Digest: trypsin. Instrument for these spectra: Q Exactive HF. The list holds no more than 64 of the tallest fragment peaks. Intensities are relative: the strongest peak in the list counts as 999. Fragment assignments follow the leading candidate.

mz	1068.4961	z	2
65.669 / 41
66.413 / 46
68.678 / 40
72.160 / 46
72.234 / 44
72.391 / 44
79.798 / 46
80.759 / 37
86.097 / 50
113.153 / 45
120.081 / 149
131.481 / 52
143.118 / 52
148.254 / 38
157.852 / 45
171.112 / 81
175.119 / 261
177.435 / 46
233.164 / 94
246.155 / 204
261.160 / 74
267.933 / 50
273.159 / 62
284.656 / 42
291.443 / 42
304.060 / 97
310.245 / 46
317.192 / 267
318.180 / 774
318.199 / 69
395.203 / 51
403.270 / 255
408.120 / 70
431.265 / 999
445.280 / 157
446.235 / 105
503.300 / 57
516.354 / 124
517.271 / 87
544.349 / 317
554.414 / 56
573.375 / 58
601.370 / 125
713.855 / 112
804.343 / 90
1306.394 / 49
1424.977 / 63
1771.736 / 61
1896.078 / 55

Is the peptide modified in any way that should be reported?
No, there is none to report.

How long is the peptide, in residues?
Number of residues: 21.

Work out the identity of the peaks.
| m/z | ion |
|---|---|
| 175.119 | y1 |
| 246.155 | y2 |
| 317.192 | y3 |
| 446.235 | y4 |
| 517.271 | y5 |
| 804.343 | y8 |
| 171.112 | b2 |
| 318.180 | b3 |
| 431.265 | b4 |
| 544.349 | b5 |
| 601.370 | b6 |
| 143.118 | a2 |
| 403.270 | a4 |
| 516.354 | a5 |
| 573.375 | a6 |
| 233.164 | internal FI-CO |
| 261.160 | internal FI |
| 86.097 | L/I immonium |
| 120.081 | F immonium |

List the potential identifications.
AVFILGSDGSQQEGDDAEAAR (secure)

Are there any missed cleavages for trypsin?
No.

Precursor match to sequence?
+0.4 ppm, based on a calculated m/z of 1068.4956.